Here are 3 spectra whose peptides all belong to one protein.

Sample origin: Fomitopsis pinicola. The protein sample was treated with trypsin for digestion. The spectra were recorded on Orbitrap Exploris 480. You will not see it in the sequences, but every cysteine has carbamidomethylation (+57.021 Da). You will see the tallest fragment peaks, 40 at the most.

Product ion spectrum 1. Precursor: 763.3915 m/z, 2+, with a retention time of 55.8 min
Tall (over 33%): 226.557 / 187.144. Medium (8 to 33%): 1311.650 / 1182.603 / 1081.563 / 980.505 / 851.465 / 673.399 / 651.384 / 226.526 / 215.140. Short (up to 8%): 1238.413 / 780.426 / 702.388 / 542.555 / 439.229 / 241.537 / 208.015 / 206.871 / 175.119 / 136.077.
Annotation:
mz,ion
136.077,immonium Y
175.119,y1
187.144,a2
215.140,b2
439.229,y3
651.384,y5
780.426,y6
851.465,y7
980.505,y8
1081.563,y9
1182.603,y10
1311.650,y11
Best hit: TIETTEAQ(+0.98)LVYTR
ID confidence: secure

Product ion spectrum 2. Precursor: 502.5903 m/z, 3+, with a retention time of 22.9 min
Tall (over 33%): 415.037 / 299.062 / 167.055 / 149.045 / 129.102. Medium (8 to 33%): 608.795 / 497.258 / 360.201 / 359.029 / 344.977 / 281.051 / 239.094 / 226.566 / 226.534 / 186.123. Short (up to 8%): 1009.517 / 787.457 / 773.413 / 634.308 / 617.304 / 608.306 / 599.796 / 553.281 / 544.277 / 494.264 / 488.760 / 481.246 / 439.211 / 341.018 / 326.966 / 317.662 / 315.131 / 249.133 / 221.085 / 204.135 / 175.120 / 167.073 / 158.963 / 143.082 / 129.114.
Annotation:
mz,ion
129.114,immonium R
175.120,y1
249.133,y5++
317.662,y6++
360.201,y4
488.760,y10++
497.258,y5
544.277,y11-H2O++
553.281,y11++
608.306,y12-H2O++
608.795,y12-NH3++
617.304,y12++
634.308,y6
1009.517,b10
Best hit: SGKQEGATLHHGGAR
ID confidence: secure

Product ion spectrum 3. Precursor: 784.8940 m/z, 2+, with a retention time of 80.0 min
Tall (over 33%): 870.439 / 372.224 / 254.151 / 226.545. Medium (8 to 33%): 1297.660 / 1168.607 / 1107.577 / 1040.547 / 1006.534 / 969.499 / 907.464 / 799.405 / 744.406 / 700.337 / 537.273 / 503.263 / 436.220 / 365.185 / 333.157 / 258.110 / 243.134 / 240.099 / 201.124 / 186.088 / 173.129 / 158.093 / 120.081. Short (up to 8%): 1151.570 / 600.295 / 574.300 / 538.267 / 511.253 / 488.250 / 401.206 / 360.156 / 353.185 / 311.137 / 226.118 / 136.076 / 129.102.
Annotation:
mz,ion
120.081,immonium F
129.102,y1-H2O
136.076,immonium Y
158.093,a2
186.088,b2
201.124,y2-NH3
226.118,int PGA
333.157,b3
372.224,y4
503.263,y5
574.300,y6
744.406,y8
907.464,y9
1006.534,y10
1107.577,y11
Best hit: NAFETVYGLAMPGAK
ID confidence: secure

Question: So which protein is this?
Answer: Aldehyde dehydrogenase domain-containing protein (FOMPIDRAFT_1131909, S8DX43, Fomitopsis schrenkii).

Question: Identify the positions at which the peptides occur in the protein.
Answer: NAFETVYGLAMPGAK (69-83), TIETTEAQLVYTR (142-154), SGKQEGATLHHGGAR (358-372).

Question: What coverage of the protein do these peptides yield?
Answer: Covered residues: 43/498 (9%).